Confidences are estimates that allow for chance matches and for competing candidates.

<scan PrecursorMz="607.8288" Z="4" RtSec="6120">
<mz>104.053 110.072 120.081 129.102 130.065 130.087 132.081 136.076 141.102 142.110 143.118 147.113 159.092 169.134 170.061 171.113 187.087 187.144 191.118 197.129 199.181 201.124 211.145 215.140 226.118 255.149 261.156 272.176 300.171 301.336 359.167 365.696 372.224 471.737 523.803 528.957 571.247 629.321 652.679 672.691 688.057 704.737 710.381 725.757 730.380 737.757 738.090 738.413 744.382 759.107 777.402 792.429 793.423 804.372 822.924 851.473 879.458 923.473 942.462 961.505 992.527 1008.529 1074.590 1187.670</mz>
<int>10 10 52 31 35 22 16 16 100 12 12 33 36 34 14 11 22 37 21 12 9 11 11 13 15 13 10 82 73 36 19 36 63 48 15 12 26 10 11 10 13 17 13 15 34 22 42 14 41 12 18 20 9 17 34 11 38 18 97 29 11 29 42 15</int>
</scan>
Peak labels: {"imm F": 120.081, "y1-H2O": 129.102, "y1-NH3": 130.087, "y1": 147.113, "imm W": 159.092, "a2": 272.176, "b2": 300.171, "DSR internal": 359.167, "y6++": 365.696, "y3": 372.224, "y8++": 471.737, "PDSRD internal": 571.247, "y18+++": 672.691, "y19+++": 710.381, "y6": 730.380, "y14++": 792.429, "y16++": 923.473, "y8": 942.462, "y18++": 1008.529}
Peptide call: IWLGLFDARTSLIPDSRDPQK
Probability: 90%
Alternative assignments: n/a
PTMs: none
Chemical formula: C110H174N30O32
Monoisotopic mass: 2427.2910 Da
Bond coverage: 8 of 20
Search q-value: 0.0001
Protein: Arf-GAP domain and FG repeat-containing protein 2 (Agfg2, Q80WC7)
Protein's organism: Mus musculus
Measured neutral mass: 2427.286 Da
Residues the ladder does not order: I1-W2, G4-L5, F6-D7, A8-I13, P14-D15, S16-D18, P19-Q20

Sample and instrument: The sample originates from Mus musculus. Recorded for this sample: strain: C57BL/10J; extract: SDS lysate, MED FASP LysC and trypsin digest. Proteins were subjected to digestion with trypsin. Fragment spectra were generated by HCD and measured on Q Exactive HF.